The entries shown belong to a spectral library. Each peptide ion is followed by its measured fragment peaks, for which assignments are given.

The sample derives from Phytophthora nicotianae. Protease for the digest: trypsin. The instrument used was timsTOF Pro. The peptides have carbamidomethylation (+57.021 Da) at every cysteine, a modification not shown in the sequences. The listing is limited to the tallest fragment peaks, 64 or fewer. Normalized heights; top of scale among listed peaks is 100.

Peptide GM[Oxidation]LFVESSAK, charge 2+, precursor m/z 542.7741
- 230.077 | 1
- 261.160 | 2 internal-LF
- 275.175 | 1
- 284.124 | 2
- 318.148 | 5 b3
- 327.156 | 3
- 345.154 | 1
- 357.670 | 2
- 359.236 | 1
- 366.213 | 1
- 392.214 | 8 y4
- 402.230 | 1
- 407.230 | 2
- 412.183 | 2
- 437.239 | 2
- 445.187 | 3
- 451.197 | 1
- 462.205 | 2
- 465.210 | 5 b4
- 489.261 | 1
- 490.170 | 1
- 493.256 | 2
- 500.293 | 2
- 501.781 | 3
- 503.242 | 8 y5-H2O
- 510.223 | 2
- 516.232 | 2
- 521.259 | 21 y5
- 536.292 | 2
- 536.941 | 2
- 575.289 | 1
- 576.271 | 3
- 594.266 | 2
- 602.311 | 3 y6-H2O
- 604.275 | 1
- 611.318 | 1
- 620.328 | 60 y6
- 655.315 | 1
- 669.380 | 1
- 688.365 | 1
- 716.371 | 1
- 727.346 | 1
- 731.387 | 3
- 740.367 | 5
- 746.375 | 1
- 756.410 | 2
- 767.397 | 75 y7
- 769.405 | 6
- 841.409 | 4
- 851.391 | 1
- 853.421 | 2
- 870.411 | 1
- 871.435 | 4
- 874.416 | 2
- 880.481 | 100 y8
- 882.489 | 2
- 883.854 | 1
- 922.433 | 1
- 947.486 | 2
- 1020.534 | 31
- 1027.508 | 6 y9
- 1038.458 | 3
- 1083.563 | 7
- 1085.576 | 7
Reliability: 0.99

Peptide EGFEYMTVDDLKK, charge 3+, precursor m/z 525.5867
- 247.112 | 2
- 265.120 | 5
- 277.129 | 9
- 288.135 | 8
- 314.156 | 2
- 316.131 | 4 b3-H2O
- 359.214 | 3 y6++
- 388.291 | 5 y3
- 417.186 | 3
- 442.201 | 2
- 445.169 | 7 b4-H2O
- 466.249 | 3 y8-H2O++
- 476.574 | 3
- 503.324 | 8 y4
- 544.206 | 7
- 547.783 | 4 y9-H2O++
- 562.233 | 5
- 563.227 | 3
- 571.223 | 3 internal-FEYM
- 580.228 | 2
- 585.222 | 3
- 588.255 | 3
- 589.216 | 2
- 590.226 | 3
- 598.253 | 11 a5
- 600.256 | 2
- 601.325 | 7 y5-NH3
- 603.303 | 5
- 608.240 | 9 b5-H2O
- 618.349 | 56 y5
- 626.249 | 9 b5
- 655.274 | 2
- 657.293 | 3
- 676.839 | 4
- 681.272 | 5
- 690.369 | 3
- 695.345 | 4
- 699.409 | 2 y6-H2O
- 717.415 | 49 y6
- 757.279 | 3 b6
- 774.292 | 2
- 800.450 | 6 y7-H2O
- 804.310 | 2
- 818.467 | 100 y7
- 820.357 | 2
- 822.319 | 5
- 828.440 | 4
- 840.331 | 5 b7-H2O
- 858.326 | 2 b7
- 875.442 | 4
- 931.484 | 4 y8-H2O
- 949.512 | 53 y8
- 972.420 | 3
- 1078.477 | 3
- 1095.575 | 14
- 1112.583 | 37 y9
- 1223.590 | 51 y10-H2O
- 1235.973 | 3
- 1241.608 | 20 y10
- 1387.682 | 4
- 1428.687 | 5 y12-NH3
- 1446.708 | 8
- 1521.699 | 6
- 1538.716 | 7
Reliability: 0.99

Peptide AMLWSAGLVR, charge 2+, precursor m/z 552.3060
- 203.081 | 1
- 216.108 | 1
- 272.175 | 3 internal-LW-CO
- 300.171 | 4 internal-LW
- 316.166 | 4 b3
- 394.728 | 3 y7++
- 427.258 | 1
- 431.212 | 2 internal-MLW
- 444.294 | 9 y4
- 452.271 | 1
- 459.215 | 1
- 474.252 | 2 a4
- 498.276 | 1
- 502.249 | 4 b4
- 508.290 | 1
- 515.332 | 15 y5
- 516.788 | 1 y9++
- 537.311 | 2
- 544.276 | 2
- 584.357 | 4 y6-H2O
- 589.281 | 1 b5
- 602.364 | 91 y6
- 612.311 | 1
- 614.332 | 1
- 657.362 | 1
- 754.460 | 2
- 771.415 | 2 y7-NH3
- 772.425 | 3
- 773.513 | 1
- 788.444 | 100 y7
- 883.526 | 3
- 901.526 | 55 y8
- 1032.567 | 2 y9
- 1539.852 | 3
Reliability: 0.99

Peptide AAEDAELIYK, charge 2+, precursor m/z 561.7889
- 310.181 | 7 y2
- 316.113 | 2
- 387.161 | 5 b4
- 423.263 | 15 y3
- 427.150 | 7
- 429.199 | 2 internal-DAEL
- 450.231 | 2
- 458.200 | 3 b5
- 460.213 | 4
- 491.256 | 4
- 497.257 | 2
- 508.242 | 2
- 510.245 | 2
- 512.225 | 2
- 517.256 | 2
- 536.348 | 21 y4
- 540.229 | 5
- 542.280 | 6
- 545.249 | 3
- 552.788 | 6 prec-H2O++
- 558.252 | 6
- 584.265 | 2
- 587.241 | 6 b6
- 590.319 | 3
- 591.296 | 3
- 592.280 | 2
- 609.239 | 4
- 629.278 | 4
- 648.378 | 3
- 653.312 | 3
- 665.391 | 20 y5
- 671.338 | 8
- 672.356 | 2
- 676.345 | 7
- 692.329 | 3
- 696.420 | 2
- 700.328 | 9 b7
- 736.426 | 42 y6
- 742.358 | 3
- 779.363 | 5
- 823.422 | 9
- 833.438 | 5 y7-H2O
- 851.454 | 89 y7
- 863.431 | 3
- 909.410 | 4
- 910.395 | 7
- 933.474 | 3
- 937.401 | 4
- 943.500 | 2
- 951.482 | 4
- 955.322 | 2
- 962.490 | 18 y8-H2O
- 980.498 | 100 y8
- 990.480 | 3
- 1007.457 | 4
- 1025.436 | 11
- 1051.539 | 27 y9
- 1059.482 | 4
- 1069.519 | 3
- 1106.559 | 5
- 1121.561 | 29
- 1123.562 | 26
- 1125.540 | 3
- 1280.358 | 2
Reliability: 0.99

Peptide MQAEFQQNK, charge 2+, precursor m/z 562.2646
- 243.088 | 3
- 260.108 | 6 b2
- 331.145 | 2 b3
- 371.195 | 1
- 389.219 | 4 y3
- 449.176 | 1
- 453.180 | 2
- 459.229 | 1
- 460.188 | 4 b4
- 476.220 | 3 internal-QAEF
- 488.739 | 2
- 499.254 | 1
- 500.246 | 3 y4-NH3
- 517.277 | 6 y4
- 540.276 | 1
- 553.204 | 2
- 586.267 | 2
- 604.274 | 2
- 607.263 | 2 b5
- 613.263 | 2
- 624.283 | 2
- 647.323 | 1 y5-NH3
- 663.283 | 4
- 664.345 | 19 y5
- 700.280 | 1
- 707.329 | 1
- 711.350 | 2
- 718.301 | 4
- 732.353 | 1
- 743.358 | 3
- 748.366 | 2
- 775.376 | 2 y6-H2O
- 776.361 | 1 y6-NH3
- 793.388 | 24 y6
- 829.372 | 4
- 846.407 | 4 y7-H2O
- 847.394 | 6 y7-NH3
- 863.389 | 2
- 864.423 | 100 y7
- 895.410 | 1
- 957.469 | 3
- 974.456 | 12
- 975.459 | 15 y8-NH3
- 985.429 | 1
- 992.484 | 19 y8
- 1002.370 | 2
- 1003.441 | 2
- 1075.524 | 3
- 1088.490 | 10
- 1106.487 | 6
- 1123.531 | 21 prec
Reliability: 0.99

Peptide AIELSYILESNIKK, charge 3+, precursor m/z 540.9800
- 312.165 | 2
- 330.170 | 4 internal-ELS
- 346.172 | 2
- 349.635 | 1
- 364.189 | 2 internal-LSY
- 374.175 | 3
- 406.190 | 2
- 416.240 | 3
- 429.223 | 4
- 443.252 | 3 internal-IELS
- 447.243 | 4
- 457.207 | 2
- 473.297 | 2
- 475.219 | 9
- 477.277 | 2
- 494.228 | 2
- 496.242 | 2
- 502.337 | 2 y4
- 545.325 | 3 y9-H2O++
- 546.260 | 2
- 557.294 | 4
- 572.341 | 2 y5-NH3
- 578.323 | 3
- 588.304 | 9
- 589.377 | 9 y5
- 590.319 | 10
- 592.256 | 2
- 599.349 | 1
- 606.317 | 9
- 631.334 | 2
- 645.866 | 4 y11-NH3++
- 654.884 | 3
- 659.343 | 3 b6-H2O
- 674.386 | 2
- 685.394 | 3
- 700.399 | 4 y6-H2O
- 701.389 | 7 y6-NH3
- 720.407 | 3
- 729.376 | 3
- 772.427 | 3 b7-H2O
- 790.524 | 2
- 795.478 | 4
- 813.489 | 4 y7-H2O
- 817.373 | 2
- 830.782 | 2
- 831.496 | 74 y7
- 848.444 | 2
- 850.312 | 2
- 853.306 | 1
- 917.469 | 2
- 944.585 | 47 y8
- 981.429 | 1
- 1107.645 | 13 y9
- 1162.619 | 3
- 1194.676 | 54 y10
- 1196.661 | 2
- 1307.757 | 22 y11
- 1417.602 | 3
- 1418.796 | 50 y12-H2O
- 1435.797 | 100
- 1442.113 | 1
- 1549.884 | 11 y13
- 1562.745 | 2
- 1663.665 | 2
Reliability: 0.99